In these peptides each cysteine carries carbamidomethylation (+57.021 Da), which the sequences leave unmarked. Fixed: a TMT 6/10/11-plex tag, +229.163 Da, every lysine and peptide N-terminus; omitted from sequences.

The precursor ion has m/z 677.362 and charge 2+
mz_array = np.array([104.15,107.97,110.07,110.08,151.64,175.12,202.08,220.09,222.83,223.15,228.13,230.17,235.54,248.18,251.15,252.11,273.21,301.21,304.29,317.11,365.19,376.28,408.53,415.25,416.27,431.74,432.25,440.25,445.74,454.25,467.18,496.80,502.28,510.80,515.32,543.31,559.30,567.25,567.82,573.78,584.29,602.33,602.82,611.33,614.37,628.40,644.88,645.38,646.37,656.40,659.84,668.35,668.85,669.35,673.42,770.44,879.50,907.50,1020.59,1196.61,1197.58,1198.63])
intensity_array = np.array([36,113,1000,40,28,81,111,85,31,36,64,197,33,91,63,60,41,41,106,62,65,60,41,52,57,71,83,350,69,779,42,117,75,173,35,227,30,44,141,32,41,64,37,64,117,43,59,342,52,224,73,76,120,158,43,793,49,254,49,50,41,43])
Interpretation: ANQINHINSN - very high
Elemental formula: C53[13C]4H93N18[15N]O19 | Theoretical neutral mass: 1352.7000 Da | Explained intensity: 71% | Cleavages seen: 9 of 9 | Species: Rattus norvegicus
Marked peaks:
immonium H	110.07
y2-H2O	202.08
y2	220.09
HI-CO internal	223.15
IN internal	228.13
whole tag	230.17
HI internal	251.15
NH internal	252.11
a1	273.21
b1	301.21
y3-NH3	317.11
INH internal	365.19
b2	415.25
b6-NH3++	445.74
b6++	454.25
b7-NH3++	502.28
b7++	510.80
a3	515.32
b3	543.31
b8-NH3++	559.30
y5-NH3	567.25
b8++	567.82
y5	584.29
b9-H2O++	602.33
b9-NH3++	602.82
b9++	611.33
a4	628.40
b4	656.40
precursor-H2O++	668.35
precursor-NH3++	668.85
precursor-NH3++ isotope	669.35
b5	770.44
a6	879.50
b6	907.50
b7	1020.59

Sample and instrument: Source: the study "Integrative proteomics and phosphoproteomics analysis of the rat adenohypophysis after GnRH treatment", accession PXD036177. Species of origin: Rattus norvegicus. The sample: material: adenohypophysis; multiplexed conditions: negative control and GnRH (gonadorelin) treated. Proteins were cut into peptides with trypsin. The instrument in this experiment was Q Exactive HF; ions were fragmented by HCD.